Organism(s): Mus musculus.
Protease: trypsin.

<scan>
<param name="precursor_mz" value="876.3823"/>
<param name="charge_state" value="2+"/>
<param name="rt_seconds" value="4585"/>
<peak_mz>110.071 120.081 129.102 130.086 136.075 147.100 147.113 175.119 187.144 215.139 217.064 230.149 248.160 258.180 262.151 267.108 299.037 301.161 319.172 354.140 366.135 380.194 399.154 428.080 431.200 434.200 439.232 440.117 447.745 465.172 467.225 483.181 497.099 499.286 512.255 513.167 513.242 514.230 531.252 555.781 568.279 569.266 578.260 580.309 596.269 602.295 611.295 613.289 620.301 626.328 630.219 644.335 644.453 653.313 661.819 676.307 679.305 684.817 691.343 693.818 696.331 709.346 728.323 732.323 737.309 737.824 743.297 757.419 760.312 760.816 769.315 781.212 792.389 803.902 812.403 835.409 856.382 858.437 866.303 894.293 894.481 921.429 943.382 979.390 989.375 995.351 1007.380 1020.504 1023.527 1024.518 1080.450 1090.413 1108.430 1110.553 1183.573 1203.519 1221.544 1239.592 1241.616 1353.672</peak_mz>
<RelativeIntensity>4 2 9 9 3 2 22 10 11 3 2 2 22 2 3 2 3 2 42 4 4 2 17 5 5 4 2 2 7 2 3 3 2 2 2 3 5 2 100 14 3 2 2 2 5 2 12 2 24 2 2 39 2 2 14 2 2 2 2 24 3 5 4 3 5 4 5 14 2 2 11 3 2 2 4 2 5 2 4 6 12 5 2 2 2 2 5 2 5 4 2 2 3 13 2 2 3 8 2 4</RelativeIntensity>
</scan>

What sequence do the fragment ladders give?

Neutral mass 1750.750 Da (precursor m/z 876.3823, 2+).

The y ions, taken from the C-terminus, build up from water plus a proton (19.018):
y1 175.119: +156.101 = R
y2 262.151: +87.032 = S
y3 319.172: +57.021 = G
y4 434.200: +115.028 = D
y5 531.252: +97.052 = P
y6 644.335: +113.083 = L/I
y7 757.419: +113.084 = L/I
y8 894.481: +137.062 = H
y9 1023.527: +129.046 = E
y10 1110.553: +87.026 = S
y11 1239.592: +129.039 = E
Step from the last y ion to MH+: 512.17 = a gap (residues unknown)

b ions read from the N-terminal end; the starting point is a proton (1.007):
b2 215.139: +214.132 = possibly L/I + T
b3 366.135: +150.996 = C(+47.98)
b4 513.167: +147.032 = M(+15.99)
b(n) 995.351: +482.184 = a gap (residues unknown)
b(n) 1108.430: +113.079 = L/I

Result: {214.132}C(+47.98)M(+15.99)ESEHLLPDGSR, incomplete where a mass is shown. L = Leu or Ile.

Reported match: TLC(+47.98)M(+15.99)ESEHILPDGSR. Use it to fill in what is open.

TL weighs 214.132, for the gap of 214.132.
Whole peptide: calculated 1750.750 Da, measured 1750.750.

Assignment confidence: fairly confident, 90%
Annotation:
y5 531.25
y3 319.17
y6 644.34
y12^2+ 693.82
y11^2+ 620.30
y7 757.42
y12-CH4SO^2+ 661.82
y10^2+ 555.78
y10 1110.55
y8 894.48
y11-H2O^2+ 611.30
a2 187.14
y13^2+ 769.32
y1 175.12
y11 1239.59
y8^2+ 447.75
y9 1023.53
int C(+47.98)M(+15.99)E 428.08
y5-H2O 513.24
Imm-H 110.07
y4 434.20
b3 366.14
int SEH 354.14
y2 262.15
b9 1108.43
b4 513.17
int SEHI 467.23
int C(+47.98)M(+15.99) 299.04
b2 215.14
int ESEH 483.18
y12-H2O^2+ 684.82
y13-H2O^2+ 13C 760.82
b8 995.35
b9-H2O 1090.41
y8-NH3^2+ 439.23
y5-NH3 514.23
int EH 267.11
y3-H2O 301.16
y13-H2O^2+ 760.31
int EHI 380.19
y6-H2O 626.33